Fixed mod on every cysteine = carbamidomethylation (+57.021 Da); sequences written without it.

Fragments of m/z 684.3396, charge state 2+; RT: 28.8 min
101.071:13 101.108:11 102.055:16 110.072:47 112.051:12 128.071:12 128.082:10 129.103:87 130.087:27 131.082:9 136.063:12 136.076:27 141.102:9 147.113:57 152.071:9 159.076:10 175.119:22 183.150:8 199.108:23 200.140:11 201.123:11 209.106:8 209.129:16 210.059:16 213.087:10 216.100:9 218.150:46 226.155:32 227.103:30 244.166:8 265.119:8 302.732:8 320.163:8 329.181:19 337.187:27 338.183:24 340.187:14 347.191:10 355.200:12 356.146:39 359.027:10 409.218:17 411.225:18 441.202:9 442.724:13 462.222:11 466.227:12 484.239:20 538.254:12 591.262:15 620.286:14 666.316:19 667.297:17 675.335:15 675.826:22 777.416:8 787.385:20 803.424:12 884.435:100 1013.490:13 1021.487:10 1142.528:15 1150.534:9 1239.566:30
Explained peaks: 101.108 -> a1, 102.055 -> imm. E, 129.103 -> y1-H2O, 130.087 -> y1-NH3, 147.113 -> y1, 199.108 -> internal PE-CO, 200.140 -> y2-H2O, 201.123 -> y2-NH3, 209.129 -> b2-NH3, 218.150 -> y2, 226.155 -> b2, 227.103 -> internal PE, 329.181 -> y3-H2O, 337.187 -> b3-H2O, 347.191 -> y3, 355.200 -> b3, 356.146 -> internal PEE, 441.202 -> internal PVED, 442.724 -> y8^2, 462.222 -> y4, 466.227 -> b4-H2O, 484.239 -> b4, 538.254 -> internal PPVED, 591.262 -> y5, 620.286 -> y11^2, 667.297 -> internal PPVEDE, 675.335 -> p-H2O^2, 675.826 -> p-NH3^2, 777.416 -> b7, 787.385 -> y7, 884.435 -> y8, 1013.490 -> y9, 1021.487 -> b9, 1142.528 -> y10, 1150.534 -> b10, 1239.566 -> y11
Candidate: KPEEPPVEDEAK
Estimated probability: 99%
Precursor error: +2.2 ppm | Backbone bonds with an ion: 10 of 11 | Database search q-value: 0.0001 | Measured neutral mass: 1366.665 Da

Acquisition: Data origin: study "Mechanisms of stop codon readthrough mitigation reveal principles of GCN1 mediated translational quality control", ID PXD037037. The study's record names Caenorhabditis elegans and Homo sapiens. The digest was prepared with trypsin. Recorded with HCD fragmentation (instrument: Q Exactive HF).